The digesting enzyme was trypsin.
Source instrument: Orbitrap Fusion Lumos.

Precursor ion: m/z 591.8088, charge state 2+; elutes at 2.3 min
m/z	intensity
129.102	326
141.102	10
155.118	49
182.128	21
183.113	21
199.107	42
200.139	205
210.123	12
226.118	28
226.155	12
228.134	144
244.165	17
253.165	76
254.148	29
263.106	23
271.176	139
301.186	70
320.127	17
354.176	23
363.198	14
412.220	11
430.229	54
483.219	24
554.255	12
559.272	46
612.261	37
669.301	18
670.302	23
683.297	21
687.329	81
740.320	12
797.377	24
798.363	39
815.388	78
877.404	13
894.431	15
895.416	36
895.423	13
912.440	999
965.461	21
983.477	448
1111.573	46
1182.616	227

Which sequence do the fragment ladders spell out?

The precursor, m/z 591.8088 with charge state 2+, has neutral mass 1181.603 Da.

y series, reading in from the C-terminus, initial value water plus a proton (19.018):
y2 244.165: +225.147 = a mass that would fit K + P
y3 301.186: +57.021 = G
y4 430.229: +129.043 = E
y5 559.272: +129.043 = E
y6 687.329: +128.057 = Q
y7 815.388: +128.059 = Q
y8 912.440: +97.052 = P
y9 983.477: +71.037 = A
y10 1111.573: +128.096 = K
MH+ exceeds the last y ion by 71.04, corresponding to A

b ions, from the N-terminus, starting at a proton (1.007):
b2 200.139: +199.132 = a mass that would fit A + K
b3 271.176: +71.037 = A

That gives AKAPQQEEG<gap 225.147>; these steps do not settle the rest.

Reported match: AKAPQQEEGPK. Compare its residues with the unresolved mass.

PK weighs 225.148, for the gap of 225.147.
The whole peptide comes to 1181.604 Da, against 1181.603 measured.

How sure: 99%
Explained peaks: 129.102 y1-H2O, 182.128 b2-H2O, 183.113 b2-NH3, 200.139 b2, 226.118 internal PQ, 226.155 y2-H2O, 244.165 y2, 253.165 b3-H2O, 254.148 b3-NH3, 271.176 b3, 301.186 y3, 354.176 internal PQQ, 412.220 y4-H2O, 430.229 y4, 483.219 internal PQQE, 559.272 y5, 612.261 internal PQQEE, 670.302 y6-NH3, 687.329 y6, 797.377 y7-H2O, 798.363 y7-NH3, 815.388 y7, 894.431 y8-H2O, 895.416 y8-NH3, 912.440 y8, 965.461 y9-H2O, 983.477 y9, 1111.573 y10, 1182.616 p